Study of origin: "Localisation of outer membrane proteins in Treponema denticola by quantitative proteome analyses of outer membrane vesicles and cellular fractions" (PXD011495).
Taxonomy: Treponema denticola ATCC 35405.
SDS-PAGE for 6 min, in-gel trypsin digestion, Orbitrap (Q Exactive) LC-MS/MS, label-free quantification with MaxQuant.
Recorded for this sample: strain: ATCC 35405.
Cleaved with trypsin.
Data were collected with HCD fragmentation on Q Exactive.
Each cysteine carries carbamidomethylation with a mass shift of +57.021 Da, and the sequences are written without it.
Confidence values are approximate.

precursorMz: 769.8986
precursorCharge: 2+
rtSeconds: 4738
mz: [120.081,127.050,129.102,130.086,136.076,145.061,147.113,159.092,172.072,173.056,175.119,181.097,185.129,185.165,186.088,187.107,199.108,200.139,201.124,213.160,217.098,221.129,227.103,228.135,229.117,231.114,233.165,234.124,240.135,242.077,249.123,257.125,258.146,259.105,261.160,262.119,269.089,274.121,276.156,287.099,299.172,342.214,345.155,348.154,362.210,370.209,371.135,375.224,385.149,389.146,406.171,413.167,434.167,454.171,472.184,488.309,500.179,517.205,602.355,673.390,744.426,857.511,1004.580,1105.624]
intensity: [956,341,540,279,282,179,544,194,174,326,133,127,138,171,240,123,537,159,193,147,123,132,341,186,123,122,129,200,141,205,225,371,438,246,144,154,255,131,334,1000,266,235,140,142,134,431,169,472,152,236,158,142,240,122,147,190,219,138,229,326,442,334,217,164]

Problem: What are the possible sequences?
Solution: DGNFTFLAANIVEK [99%]

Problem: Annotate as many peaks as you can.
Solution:
| m/z | ion |
|---|---|
| 147.113 | y1 +K |
| 276.156 | y2 +E |
| 375.224 | y3 +V |
| 488.309 | y4 +I |
| 602.355 | y5 +N |
| 673.390 | y6 +A |
| 744.426 | y7 +A |
| 857.511 | y8 +L |
| 1004.580 | y9 +F |
| 1105.624 | y10 +T |
| 173.056 | b2 +DG |
| 287.099 | b3 +N |
| 434.167 | b4 +F |
| 129.102 | y1-H2O |
| 130.086 | y1-NH3 |
| 258.146 | y2-H2O |
| 269.089 | b3-H2O |
| 517.205 | b5-H2O |
| 145.061 | a2 |
| 259.105 | a3 |
| 406.171 | a4 |
| 172.072 | int. GN |
| 185.129 | int. LA |
| 185.165 | int. IV-CO |
| 186.088 | int. AN |
| 200.139 | int. NI-CO |
| 201.124 | int. VE-CO |
| 213.160 | int. IV |
| 221.129 | int. FT-CO |
| 228.135 | int. NI |
| 229.117 | int. VE |
| 231.114 | int. FT-H2O |
| 233.165 | int. FL-CO |
| 234.124 | int. NF-CO |
| 249.123 | int. FT |
| 257.125 | int. AAN |
| 261.160 | int. FL |
| 262.119 | int. NF |
| 299.172 | int. ANI |
| 362.210 | int. TFL |
| 370.209 | int. LAAN |
| 120.081 | immonium F |